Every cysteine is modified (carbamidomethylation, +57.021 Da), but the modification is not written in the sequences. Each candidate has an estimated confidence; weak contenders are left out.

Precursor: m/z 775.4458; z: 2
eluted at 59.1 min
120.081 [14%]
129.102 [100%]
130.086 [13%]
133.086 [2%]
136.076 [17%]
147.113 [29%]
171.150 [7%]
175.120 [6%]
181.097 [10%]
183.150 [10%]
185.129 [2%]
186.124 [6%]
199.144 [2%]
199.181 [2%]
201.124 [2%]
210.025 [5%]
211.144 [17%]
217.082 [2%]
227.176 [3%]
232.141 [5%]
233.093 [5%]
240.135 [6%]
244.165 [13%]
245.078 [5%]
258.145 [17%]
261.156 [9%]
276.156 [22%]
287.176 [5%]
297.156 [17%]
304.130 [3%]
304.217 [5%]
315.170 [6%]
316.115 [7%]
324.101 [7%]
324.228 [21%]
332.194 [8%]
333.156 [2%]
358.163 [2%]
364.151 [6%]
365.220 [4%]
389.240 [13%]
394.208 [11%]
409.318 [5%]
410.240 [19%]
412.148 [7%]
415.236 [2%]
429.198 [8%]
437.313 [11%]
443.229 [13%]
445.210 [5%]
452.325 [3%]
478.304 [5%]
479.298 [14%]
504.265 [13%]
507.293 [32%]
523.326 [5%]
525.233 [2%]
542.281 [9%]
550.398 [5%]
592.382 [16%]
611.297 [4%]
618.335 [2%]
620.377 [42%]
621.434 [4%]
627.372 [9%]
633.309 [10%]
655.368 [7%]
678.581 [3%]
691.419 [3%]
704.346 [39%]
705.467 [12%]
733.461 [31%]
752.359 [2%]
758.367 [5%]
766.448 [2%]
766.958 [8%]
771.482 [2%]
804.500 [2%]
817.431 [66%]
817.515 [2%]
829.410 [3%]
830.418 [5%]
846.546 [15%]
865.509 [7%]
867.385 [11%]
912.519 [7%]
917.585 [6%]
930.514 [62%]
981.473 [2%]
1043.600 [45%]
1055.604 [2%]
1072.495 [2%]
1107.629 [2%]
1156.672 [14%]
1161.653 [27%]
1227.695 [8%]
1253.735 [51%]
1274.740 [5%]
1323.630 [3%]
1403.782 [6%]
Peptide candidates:
* [Gln->pyro-Glu]-QGKPLLIIAEDIEK	0.99
Modified residues: cyclisation to pyroglutamate on the N-terminus; Formula: C71H120N16O22; Calculated mass: 1548.8763 Da; Precursor mass error: +0.5 ppm; Matched intensity: 72%; Bond coverage: 12 of 13; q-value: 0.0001; Protein match: Chaperonin GroEL 1 (groEL1, Q05972); Location: 242-255; Organism: Synechocystis sp.; Neutral mass: 1548.877 Da; Order taken from the database: Q1-G2
Ion assignments: y1 (147.113), y2 (276.156), y3 (389.240), y4 (504.265), y5 (633.309), y6 (704.346), y7 (817.431), y8 (930.514), y9 (1043.600), y11 (1253.735), y11²⁺ (627.372), y12²⁺ (691.419), b3 (297.156), b4 (394.208), b5 (507.293), b6 (620.377), b7 (733.461), b8 (846.546), b9 (917.585), b11 (1161.653), b12 (1274.740), b13 (1403.782), y1-H2O (129.102), y1-NH3 (130.086), y2-H2O (258.145), a5 (479.298), a6 (592.382), a7 (705.467), p-H2O²⁺ (766.448), int. PL-CO (183.150), int. IA (185.129), int. GK (186.124), int. LL-CO (199.181), int. PL (211.144), int. ED-CO (217.082), int. LL (227.176), int. ED (245.078), int. AED (316.115), int. PLL (324.228), int. EDI (358.163), int. IAED (429.198), int. PLLI (437.313), int. KPLL (452.325), int. PLLII (550.398), int. PLLIIA (621.434)

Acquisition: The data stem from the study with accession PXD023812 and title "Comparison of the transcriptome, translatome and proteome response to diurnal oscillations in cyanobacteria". Sample source (organism): Synechocystis sp. PCC 6803 substr. GT-I. Conditions of this sample: strain: PCC 6803 substrain GT-I; material: cells; medium: BG-11; setting: turbidostat photobioreactor, artificial day-night light regime, 7% CO2. Enzymatic digestion was performed using trypsin. The mass spectrometer used was Q Exactive HF, with HCD as the fragmentation method.